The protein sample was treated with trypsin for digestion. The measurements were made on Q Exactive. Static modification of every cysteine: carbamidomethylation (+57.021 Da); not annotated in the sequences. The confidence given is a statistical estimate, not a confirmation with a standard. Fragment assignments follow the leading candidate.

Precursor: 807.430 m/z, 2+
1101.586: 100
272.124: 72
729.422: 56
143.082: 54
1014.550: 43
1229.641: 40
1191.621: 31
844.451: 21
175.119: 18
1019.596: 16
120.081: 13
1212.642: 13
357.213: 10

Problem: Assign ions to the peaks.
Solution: b(2) = 143.08, y(1) = 175.12, b(3) = 272.12, y(7) = 729.42, y(8) = 844.45, y(10) = 1014.55, y(11) = 1101.59, y(12)-NH3 = 1212.64, y(12) = 1229.64

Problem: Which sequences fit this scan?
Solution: AAEIQSGIDGAEALIR
Conf.: 0.99
Could also be: -

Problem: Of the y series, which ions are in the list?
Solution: y1, y7, y8, y10, y11 and y12.

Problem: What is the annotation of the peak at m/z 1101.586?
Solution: Peak at m/z 1101.586, assigned y(11): the last 11 residues (SGIDGAEALIR), charge 1+.